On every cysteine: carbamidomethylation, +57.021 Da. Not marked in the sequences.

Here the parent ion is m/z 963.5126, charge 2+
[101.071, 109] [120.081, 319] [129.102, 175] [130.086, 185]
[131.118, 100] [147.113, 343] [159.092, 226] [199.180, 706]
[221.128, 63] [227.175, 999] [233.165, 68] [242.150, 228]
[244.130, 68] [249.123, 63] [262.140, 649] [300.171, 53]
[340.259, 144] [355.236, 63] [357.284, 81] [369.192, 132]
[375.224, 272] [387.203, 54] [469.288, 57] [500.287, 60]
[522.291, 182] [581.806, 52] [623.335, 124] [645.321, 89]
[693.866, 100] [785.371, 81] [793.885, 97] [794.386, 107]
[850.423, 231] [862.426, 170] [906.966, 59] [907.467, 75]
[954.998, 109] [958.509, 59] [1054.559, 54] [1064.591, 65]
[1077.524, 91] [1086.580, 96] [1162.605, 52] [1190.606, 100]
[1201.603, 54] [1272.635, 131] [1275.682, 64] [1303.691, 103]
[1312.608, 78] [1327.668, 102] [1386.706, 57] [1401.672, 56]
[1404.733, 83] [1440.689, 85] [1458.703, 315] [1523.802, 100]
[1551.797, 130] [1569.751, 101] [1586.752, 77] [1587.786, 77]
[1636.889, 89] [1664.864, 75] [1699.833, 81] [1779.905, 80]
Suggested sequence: LLLQGEADQSLLTFIDK plus a sodium ion in place of a proton (+21.982 Da), site not determined - good, 90%
From protein: DNA-dependent protein kinase catalytic subunit (PRKDC, P78527)
Residues: 3051-3067
Precursor neutral mass: 1925.011 Da
Fragment ions: y1+ = 147.113, y2+ = 262.140, y3+ = 375.224, y4+ = 522.291, y5+ = 623.335, y9+ = 1064.591, y10+ = 1201.603, y11+ = 1272.635, y12+ = 1401.672, y13+ = 1458.703, y14+ = 1586.752, y14++ = 793.885, y15+ = 1699.833, y15++ = 850.423, y16++ = 906.966, b2+ = 227.175, b3+ = 340.259, b8+ = 862.426, b10+ = 1077.524, b11+ = 1190.606, b12+ = 1303.691, b13+ = 1404.733, b14+ = 1551.797, b15+ = 1664.864, b16+ = 1779.905, y1-H2O+ = 129.102, y1-NH3+ = 130.086, y2-H2O+ = 244.130, y13-H2O+ = 1440.689, y14-NH3+ = 1569.751, y14-NH3++ = 785.371, b13-H2O+ = 1386.706, a2+ = 199.180, a11+ = 1162.605, a12+ = 1275.682, a14+ = 1523.802, a15+ = 1636.889, prec-NH3++ = 954.998, int(TF-CO) = 221.128, int(LQ) = 242.150, int(TF) = 249.123, int(LLQ) = 355.236, Q immonium = 101.071, F immonium = 120.081, y14++ isotope = 794.386, y16++ isotope = 907.467

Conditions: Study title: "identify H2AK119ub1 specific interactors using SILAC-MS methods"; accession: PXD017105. The biological source of the sample is Homo sapiens. The sample: strain: HEK293T; material: nuclear extract pull-down; extract: mononucleosome pull-down, in-gel digest; bait: H2AK119ub1 mononucleosome and unmodified H2A mononucleosome mixed. Proteolysis: trypsin. Peptides were fragmented with HCD and the spectra were recorded on Q Exactive.